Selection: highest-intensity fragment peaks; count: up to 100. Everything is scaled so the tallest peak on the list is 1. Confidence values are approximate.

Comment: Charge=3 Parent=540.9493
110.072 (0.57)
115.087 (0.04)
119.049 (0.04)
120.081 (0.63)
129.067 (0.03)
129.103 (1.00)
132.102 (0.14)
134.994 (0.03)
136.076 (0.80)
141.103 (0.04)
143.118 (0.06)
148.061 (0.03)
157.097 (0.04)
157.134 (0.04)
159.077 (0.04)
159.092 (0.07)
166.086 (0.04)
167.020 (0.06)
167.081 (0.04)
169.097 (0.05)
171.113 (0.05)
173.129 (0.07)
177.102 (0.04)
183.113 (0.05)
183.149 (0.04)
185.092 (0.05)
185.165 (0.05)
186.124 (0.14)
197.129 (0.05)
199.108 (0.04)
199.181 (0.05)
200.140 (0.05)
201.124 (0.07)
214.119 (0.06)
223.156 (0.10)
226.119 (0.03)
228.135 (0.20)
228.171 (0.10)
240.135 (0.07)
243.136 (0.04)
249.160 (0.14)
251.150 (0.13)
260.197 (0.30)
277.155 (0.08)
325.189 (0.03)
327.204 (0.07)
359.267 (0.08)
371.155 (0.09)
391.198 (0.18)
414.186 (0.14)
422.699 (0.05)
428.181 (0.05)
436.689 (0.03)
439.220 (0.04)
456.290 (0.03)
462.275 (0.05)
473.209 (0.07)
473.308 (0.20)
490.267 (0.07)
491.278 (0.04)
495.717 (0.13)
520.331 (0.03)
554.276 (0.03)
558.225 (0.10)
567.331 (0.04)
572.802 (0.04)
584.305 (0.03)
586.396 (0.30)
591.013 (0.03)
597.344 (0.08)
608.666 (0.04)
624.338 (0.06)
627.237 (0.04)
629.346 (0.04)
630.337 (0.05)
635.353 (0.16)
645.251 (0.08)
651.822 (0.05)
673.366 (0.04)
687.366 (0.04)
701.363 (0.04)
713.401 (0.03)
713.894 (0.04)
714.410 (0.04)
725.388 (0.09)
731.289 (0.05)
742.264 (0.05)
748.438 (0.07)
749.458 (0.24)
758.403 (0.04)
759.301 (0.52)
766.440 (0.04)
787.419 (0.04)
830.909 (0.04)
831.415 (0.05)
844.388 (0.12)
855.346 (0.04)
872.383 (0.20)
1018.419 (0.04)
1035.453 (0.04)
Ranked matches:
#1 GNRDDSNLYINVKL (high, 99%)
Mods: none; Molecular formula: C69H113N21O24; Theoretical neutral mass: 1619.8267 Da; Share of listed intensity explained: 38%; Bonds covered: 10 of 13; Organism: Homo sapiens; Measured neutral mass: 1619.826 Da; Order taken from the database: G1-N2, R3-D5
Explained peaks: 136.076 is immonium Y; 759.301 is b7; 586.396 is y5; 260.197 is y2; 749.458 is y6; 473.308 is y4; 872.383 is b8; 391.198 is int(NLY); 132.102 is y1; 844.388 is a8; 558.225 is b5; 371.155 is b7-H2O^2; 725.388 is y12^2; 359.267 is y3; 645.251 is b6; 490.267 is int(YINV); 327.204 is int(INV); 742.264 is b7-NH3; 428.181 is b8-NH3^2; 1035.453 is b9; 855.346 is b8-NH3; 1018.419 is b9-NH3; 627.237 is b6-H2O; 436.689 is b8^2; 456.290 is y4-NH3

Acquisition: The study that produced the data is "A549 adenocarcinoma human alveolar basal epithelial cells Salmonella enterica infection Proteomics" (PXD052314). The study's record names Escherichia coli and Homo sapiens. Digestion protocol: none (no protease). MS instrument: Orbitrap Exploris 480 | fragmentation: HCD.